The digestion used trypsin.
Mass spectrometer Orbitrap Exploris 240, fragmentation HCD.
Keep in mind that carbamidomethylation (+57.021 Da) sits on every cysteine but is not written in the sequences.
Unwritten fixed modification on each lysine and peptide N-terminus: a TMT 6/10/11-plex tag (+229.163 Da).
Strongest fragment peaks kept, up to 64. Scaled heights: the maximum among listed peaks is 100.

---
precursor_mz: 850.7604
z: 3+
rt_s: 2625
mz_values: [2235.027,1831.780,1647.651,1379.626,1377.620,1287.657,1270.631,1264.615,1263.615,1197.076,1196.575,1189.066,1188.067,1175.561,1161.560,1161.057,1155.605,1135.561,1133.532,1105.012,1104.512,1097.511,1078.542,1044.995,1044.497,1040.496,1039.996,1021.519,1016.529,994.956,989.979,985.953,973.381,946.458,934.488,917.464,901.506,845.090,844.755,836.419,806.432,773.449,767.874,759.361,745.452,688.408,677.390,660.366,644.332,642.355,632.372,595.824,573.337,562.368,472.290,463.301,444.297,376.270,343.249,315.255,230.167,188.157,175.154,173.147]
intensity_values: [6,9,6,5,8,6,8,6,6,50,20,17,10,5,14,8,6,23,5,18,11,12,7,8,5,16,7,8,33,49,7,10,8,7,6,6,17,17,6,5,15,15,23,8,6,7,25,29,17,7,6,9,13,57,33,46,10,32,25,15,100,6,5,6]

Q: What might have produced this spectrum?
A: LETSLQDRDQGGSQEDVSK
Confidence: confident

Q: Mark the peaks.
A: 230.17 cleaved tag | 562.37 y3+ | 994.96 b16++ | 463.30 y2+ | 472.29 b2+ | 1016.53 b7+ | 376.27 y1+ | 660.37 b4+ | 677.39 y4+ | 343.25 b1+ | 767.87 y12++ | 1135.56 y9+ | 1105.01 y18++ iso1 | 644.33 b9++ | 845.09 parent-NH3+++ | 901.51 b6+ | 1040.50 y17++ iso1 | 773.45 b5+ | 315.26 a1+ | 806.43 y5+ | 573.34 b3+ | 1104.51 y18++ | 985.95 b16-H2O++ | 444.30 a2+ | 759.36 y12-NH3++ | 1021.52 y7+ | 1045.00 b17++ iso1 | 1270.63 b9-NH3+ | 642.36 b4-H2O+ | 1078.54 y8+ | 1040.00 y17++ | 745.45 a5+ | 632.37 a4+ | 1264.62 y10+ iso1 | 1287.66 b9+ | 1263.62 y10+ | 934.49 y6+ | 844.76 parent-H2O+++ | 1155.61 b8-NH3+ | 917.46 y6-NH3+ | 1044.50 b17++

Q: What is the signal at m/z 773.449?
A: The ion observed at m/z 773.449 is b5+. It represents the first 5 residues (LETSL), charge 1+.